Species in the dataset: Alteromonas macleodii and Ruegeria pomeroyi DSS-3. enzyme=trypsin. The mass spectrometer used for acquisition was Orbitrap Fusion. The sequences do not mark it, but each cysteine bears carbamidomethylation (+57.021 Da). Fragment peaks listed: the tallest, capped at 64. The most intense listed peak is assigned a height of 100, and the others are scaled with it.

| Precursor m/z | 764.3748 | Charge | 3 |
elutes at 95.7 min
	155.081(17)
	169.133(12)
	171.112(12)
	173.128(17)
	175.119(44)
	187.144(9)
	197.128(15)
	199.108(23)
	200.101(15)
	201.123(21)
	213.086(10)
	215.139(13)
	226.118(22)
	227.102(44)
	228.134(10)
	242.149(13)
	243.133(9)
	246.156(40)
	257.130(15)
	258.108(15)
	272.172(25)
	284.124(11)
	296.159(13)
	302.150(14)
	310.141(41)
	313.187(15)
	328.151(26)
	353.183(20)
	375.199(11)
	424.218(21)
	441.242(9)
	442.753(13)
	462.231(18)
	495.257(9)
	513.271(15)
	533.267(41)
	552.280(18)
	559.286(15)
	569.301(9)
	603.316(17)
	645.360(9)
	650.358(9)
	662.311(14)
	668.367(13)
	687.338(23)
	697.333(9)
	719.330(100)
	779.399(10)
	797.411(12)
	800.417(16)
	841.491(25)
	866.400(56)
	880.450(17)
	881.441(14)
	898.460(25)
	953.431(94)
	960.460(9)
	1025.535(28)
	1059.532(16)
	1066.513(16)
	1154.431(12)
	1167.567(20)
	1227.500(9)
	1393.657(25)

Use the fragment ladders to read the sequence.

The 3+ precursor ion, m/z 764.3748, has neutral mass 2290.103 Da.

y series, reading in from the C-terminus, initial value water plus a proton (19.018):
y1 175.119: +156.101 = R
y2 246.156: +71.037 = A
y3 375.199: +129.043 = E
y4 462.231: +87.032 = S
y5 533.267: +71.036 = A
y6 662.311: +129.044 = E
y7 719.330: +57.019 = G
y8 866.400: +147.070 = F
y9 953.431: +87.031 = S
y10 1066.513: +113.082 = L/I
y11 1167.567: +101.054 = T
y13 1393.657: +226.090 = tentatively E + P, order unknown
Remaining mass between the last y ion and MH+: 897.45 = unidentified residues

b ions read from the N-terminal end; the starting point is a proton (1.007):
b2 200.101: +199.094 = tentatively A + Q, order unknown
b3 313.187: +113.086 = L/I
b(n) 441.242: +128.055 = tentatively Q, or A + G, order unknown
b(n) 569.301: +128.059 = tentatively Q, or A + G, order unknown
b(n) 668.367: +99.066 = V
b(n) 797.411: +129.044 = E
b(n) 898.460: +101.049 = T

Result: {199.094}L{128.055}{128.059}VET{226.090}TLSFGEASEAR, incomplete where a mass is shown. Leu and Ile weigh the same, so both are written L.

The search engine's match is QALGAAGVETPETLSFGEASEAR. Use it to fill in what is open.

QA accounts for the 199.094 gap (calc. 199.096).
GA accounts for the 128.055 gap (calc. 128.059).
AG accounts for the 128.059 gap (calc. 128.059).
PE accounts for the 226.090 gap (calc. 226.095).
Whole peptide: calculated 2290.108 Da, measured 2290.103.

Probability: 99%
Peak labels:
- y1, 175.119
- y2, 246.156
- y3, 375.199
- y4, 462.231
- y5, 533.267
- y6, 662.311
- y7, 719.330
- y8, 866.400
- y9, 953.431
- y10, 1066.513
- y11, 1167.567
- y13, 1393.657
- y13++, 697.333
- b2, 200.101
- b3, 313.187
- b5, 441.242
- b7, 569.301
- b8, 668.367
- b9, 797.411
- b10, 898.460
- b3-NH3, 296.159
- b4-NH3, 353.183
- b5-NH3, 424.218
- b6-NH3, 495.257
- b7-NH3, 552.280
- b8-H2O, 650.358
- b9-H2O, 779.399
- b10-H2O, 880.450
- b10-NH3, 881.441
- LG internal, 171.112
- LS-CO internal, 173.128
- TL-CO internal, 187.144
- TL-H2O internal, 197.128
- TP internal, 199.108
- LS internal, 201.123
- TL internal, 215.139
- PE internal, 227.102
- AGV internal, 228.134
- ALG internal, 242.149
- GEA internal, 258.108
- ETP-H2O internal, 310.141
- ETP internal, 328.151